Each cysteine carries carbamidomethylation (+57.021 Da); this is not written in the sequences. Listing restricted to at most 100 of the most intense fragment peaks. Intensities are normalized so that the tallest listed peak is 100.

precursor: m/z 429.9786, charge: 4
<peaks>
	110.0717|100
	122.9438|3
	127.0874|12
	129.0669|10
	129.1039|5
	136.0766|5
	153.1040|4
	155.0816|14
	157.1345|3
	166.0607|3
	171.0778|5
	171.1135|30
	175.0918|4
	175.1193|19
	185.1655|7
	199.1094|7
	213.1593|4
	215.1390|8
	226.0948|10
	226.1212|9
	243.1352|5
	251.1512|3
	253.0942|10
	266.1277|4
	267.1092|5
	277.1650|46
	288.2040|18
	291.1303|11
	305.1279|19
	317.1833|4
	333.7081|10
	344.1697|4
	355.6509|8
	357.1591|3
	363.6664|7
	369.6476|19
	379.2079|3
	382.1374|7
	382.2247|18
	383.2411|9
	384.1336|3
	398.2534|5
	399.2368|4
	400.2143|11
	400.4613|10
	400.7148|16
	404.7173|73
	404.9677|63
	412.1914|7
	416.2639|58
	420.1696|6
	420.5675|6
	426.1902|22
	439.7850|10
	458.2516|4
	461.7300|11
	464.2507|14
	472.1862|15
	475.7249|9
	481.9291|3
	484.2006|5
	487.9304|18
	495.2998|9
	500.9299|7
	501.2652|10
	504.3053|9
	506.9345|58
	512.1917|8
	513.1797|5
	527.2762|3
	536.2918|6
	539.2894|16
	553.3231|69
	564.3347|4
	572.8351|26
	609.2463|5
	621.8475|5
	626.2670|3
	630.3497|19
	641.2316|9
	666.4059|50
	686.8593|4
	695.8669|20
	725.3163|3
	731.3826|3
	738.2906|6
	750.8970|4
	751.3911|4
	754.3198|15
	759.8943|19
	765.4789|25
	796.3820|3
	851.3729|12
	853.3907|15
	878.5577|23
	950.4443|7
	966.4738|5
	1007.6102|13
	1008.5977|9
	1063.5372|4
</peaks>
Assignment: TPGAMDHELVLHQLR
ID confidence: 99%
Also possible: none
PTMs: none
Elemental formula: C74H121N23O22S
Precursor mass error: +4.4 ppm
Share of listed intensity explained: 76%
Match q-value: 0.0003
Interpreted peaks: 175.12 -> y1 +R | 288.20 -> y2 +L | 416.26 -> y3 +Q | 553.32 -> y4 +H | 277.17 -> y4 2+ | 666.41 -> y5 +L | 333.71 -> y5 2+ | 765.48 -> y6 +V | 383.24 -> y6 2+ | 878.56 -> y7 +L | 439.79 -> y7 2+ | 1007.61 -> y8 +E | 504.31 -> y8 2+ | 572.84 -> y9 2+ +H | 382.22 -> y9 3+ | 630.35 -> y10 2+ +D | 420.57 -> y10 3+ | 695.87 -> y11 2+ +M | 464.25 -> y11 3+ | 731.38 -> y12 2+ +A | 487.93 -> y12 3+ | 759.89 -> y13 2+ +G | 506.93 -> y13 3+ | 539.29 -> y14 3+ +P | 404.72 -> y14 4+ | 199.11 -> b2 +TP | 355.65 -> b7 2+ | 420.17 -> b8 2+ +E | 398.25 -> y3-H2O | 399.24 -> y3-NH3 | 536.29 -> y4-NH3 | 495.30 -> y8-H2O 2+ | 686.86 -> y11-H2O 2+ | 750.90 -> y13-H2O 2+ | 751.39 -> y13-NH3 2+ | 171.11 -> a2 | 127.09 -> PG-CO internal | 129.07 -> GA internal | 155.08 -> PG internal | 185.17 -> LV-CO internal | 213.16 -> LV internal | 215.14 -> EL-CO internal | 226.12 -> PGA internal | 243.14 -> EL internal | 251.15 -> LH internal | 253.09 -> DH internal | 266.13 -> HQ internal | 267.11 -> HE internal | 357.16 -> PGAM internal | 379.21 -> LHQ internal | 382.14 -> DHE internal | 384.13 -> MDH internal | 472.19 -> PGAMD internal | 513.18 -> MDHE internal | 609.25 -> PGAMDH internal | 110.07 -> immonium H | 404.97 -> y14 4+ 13C

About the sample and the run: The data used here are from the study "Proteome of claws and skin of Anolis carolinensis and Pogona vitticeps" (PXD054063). Organisms in this study: Anolis carolinensis and Pogona vitticeps. Sample conditions: material: back skin. Cleavage enzyme: trypsin. Setup: Orbitrap Exploris 480, HCD.